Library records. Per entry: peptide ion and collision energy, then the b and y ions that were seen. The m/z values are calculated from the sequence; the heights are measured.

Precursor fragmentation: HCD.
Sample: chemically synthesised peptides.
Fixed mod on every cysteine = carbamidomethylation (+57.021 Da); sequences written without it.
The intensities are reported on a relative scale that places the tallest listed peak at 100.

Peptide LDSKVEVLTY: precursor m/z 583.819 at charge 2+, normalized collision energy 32
(182.081, 100) y1
(229.118, 24) b2
(283.129, 95) y2
(316.150, 3) b3
(386.216, 2) b7++
(396.213, 2) y3
(444.245, 11) b4
(493.282, 6) b9++
(527.277, 3) y9++
(543.314, 25) b5
(672.356, 25) b6
(771.425, 48) b7
(884.509, 25) b8
(938.519, 3) y8
(985.556, 5) b9
(1053.546, 2) y9

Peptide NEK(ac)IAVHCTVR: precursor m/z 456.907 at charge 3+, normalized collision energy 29
(175.119, 22) y1
(244.093, 20) b2
(268.136, 9) y4++
(274.187, 3) y2
(336.666, 79) y5++
(375.235, 15) y3
(386.200, 38) y6++
(414.198, 19) b3
(421.719, 96) y7++
(478.261, 100) y8++
(527.282, 3) b4
(535.266, 78) y4
(563.313, 73) y9++
(627.835, 14) y10++
(672.325, 91) y5
(771.393, 43) y6
(842.430, 86) y7
(955.514, 18) y8

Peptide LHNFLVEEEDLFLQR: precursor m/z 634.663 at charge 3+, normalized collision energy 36
(175.119, 35) y1
(251.150, 38) b2
(282.169, 2) y4++
(303.178, 31) y2
(313.176, 1) b5++
(365.193, 30) b3
(416.262, 62) y3
(512.262, 53) b4
(563.330, 100) y4
(625.346, 46) b5
(676.414, 50) y5
(724.414, 27) b6
(791.441, 40) y6
(853.457, 12) b7
(920.484, 19) y7
(982.499, 6) b8
(1049.526, 12) y8
(1111.542, 1) b9
(1178.569, 7) y9
(1226.569, 6) b10

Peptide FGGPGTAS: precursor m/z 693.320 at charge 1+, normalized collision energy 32
(177.087, 2) y2
(205.097, 5) b2
(262.119, 12) b3
(278.135, 6) y3
(359.171, 4) b4
(416.193, 23) b5
(432.209, 100) y5
(489.230, 53) y6
(517.241, 19) b6
(546.252, 6) y7
(588.278, 19) b7